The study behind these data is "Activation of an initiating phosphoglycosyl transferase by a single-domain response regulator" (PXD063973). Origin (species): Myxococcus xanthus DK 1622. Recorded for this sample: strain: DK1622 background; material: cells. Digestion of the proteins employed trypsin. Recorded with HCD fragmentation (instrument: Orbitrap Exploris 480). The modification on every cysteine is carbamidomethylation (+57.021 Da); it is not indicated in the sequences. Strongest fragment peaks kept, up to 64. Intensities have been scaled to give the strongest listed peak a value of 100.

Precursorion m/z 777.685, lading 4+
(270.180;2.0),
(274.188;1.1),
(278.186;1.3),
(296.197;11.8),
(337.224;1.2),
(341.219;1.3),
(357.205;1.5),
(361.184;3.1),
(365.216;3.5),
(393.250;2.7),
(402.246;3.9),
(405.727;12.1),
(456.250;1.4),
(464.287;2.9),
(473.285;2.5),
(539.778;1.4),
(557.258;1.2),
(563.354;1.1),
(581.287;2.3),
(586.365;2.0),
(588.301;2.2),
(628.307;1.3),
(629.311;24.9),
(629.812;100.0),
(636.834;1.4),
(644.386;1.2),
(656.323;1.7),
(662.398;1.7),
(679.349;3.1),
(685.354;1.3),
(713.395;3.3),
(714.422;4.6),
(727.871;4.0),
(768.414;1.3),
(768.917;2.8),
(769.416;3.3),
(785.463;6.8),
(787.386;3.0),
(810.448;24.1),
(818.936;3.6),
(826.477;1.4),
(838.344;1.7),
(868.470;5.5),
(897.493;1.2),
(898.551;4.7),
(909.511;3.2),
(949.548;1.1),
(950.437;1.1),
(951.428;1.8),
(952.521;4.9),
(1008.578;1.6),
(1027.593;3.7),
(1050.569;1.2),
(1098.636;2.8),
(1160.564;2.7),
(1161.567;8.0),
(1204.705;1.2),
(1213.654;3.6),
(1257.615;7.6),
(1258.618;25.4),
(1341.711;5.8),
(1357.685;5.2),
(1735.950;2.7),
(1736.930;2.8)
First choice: GQSMVQRPPPPPPPVAVPAPVVVPPEVAAAR
Match probability: 90%
PTMs: none | Molecular formula: C142H231N39O37S | Theoretical neutral mass: 3106.7114 Da | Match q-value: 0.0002 | From protein: Uncharacterized protein (MXAN_5749, Q1D0D7) | Location: 187-217 | Protein's organism: Myxococcus xanthus | Measured neutral mass: 3106.711 Da | Order not fixed by the main ion series: G1-Q6, P14-A16, P18-A19, P20-V21, P25-R31
Matched peaks:
713.40  y7
357.21  y7²⁺
810.45  y8
405.73  y8²⁺
909.51  y9
1008.58  y10
1204.71  y12
826.48  y25³⁺
787.39  b7
539.78  b10²⁺
588.30  b11²⁺
636.83  b12²⁺
685.35  b13²⁺
818.94  b16²⁺
1735.95  b17
868.47  b17²⁺
952.52  b19²⁺
1050.57  b21²⁺
628.31  b12-NH3²⁺
270.18  internal-VAV
296.20  internal-PVV
365.22  internal-PPVA
393.25  internal-VVPP
464.29  internal-PPVAV
563.35  internal-PAPVVV